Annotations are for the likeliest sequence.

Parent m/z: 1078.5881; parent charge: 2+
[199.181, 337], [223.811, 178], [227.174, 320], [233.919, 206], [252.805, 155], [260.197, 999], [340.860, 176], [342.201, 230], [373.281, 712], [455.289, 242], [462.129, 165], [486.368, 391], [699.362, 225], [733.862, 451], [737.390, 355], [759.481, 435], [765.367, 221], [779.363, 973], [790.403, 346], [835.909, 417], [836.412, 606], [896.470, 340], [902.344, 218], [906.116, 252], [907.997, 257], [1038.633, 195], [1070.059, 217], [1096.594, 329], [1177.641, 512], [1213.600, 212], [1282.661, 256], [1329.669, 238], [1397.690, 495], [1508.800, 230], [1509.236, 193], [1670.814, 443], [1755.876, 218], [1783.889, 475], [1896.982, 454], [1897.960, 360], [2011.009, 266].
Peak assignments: [(199.181, "a2"), (227.174, "b2"), (260.197, "y2"), (342.201, "b3"), (373.281, "y3"), (455.289, "b4"), (462.129, "int(GEDC(cam))"), (486.368, "y4"), (699.362, "b12^2"), (737.390, "y12^2"), (759.481, "y6"), (779.363, "b13^2"), (835.909, "b14^2"), (836.412, "b14^2 isotope"), (907.997, "y15^2"), (1070.059, "prec-17^2"), (1096.594, "b9"), (1282.661, "b11"), (1397.690, "b12"), (1670.814, "b14"), (1755.876, "a15"), (1783.889, "b15"), (1896.982, "b16"), (1897.960, "b16 isotope")]
Potential peptides: {"IIDLIDREQGEDC(cam)LLLLK": 0.99}
Chemical formula: C94H162N24O31S | Error: +2.7 ppm | Matched intensity: 69% | Backbone bonds with an ion: 11 of 17 | From protein: Kinetochore-associated protein 1 (KNTC1, P50748) | Organism: Homo sapiens | Stretches of unproven order: I5-D6, R7-Q9, G10-E11, L17-K18

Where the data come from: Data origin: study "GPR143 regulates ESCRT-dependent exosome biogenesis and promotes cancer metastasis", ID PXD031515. The sample comes from Homo sapiens. Instrument | Q Exactive.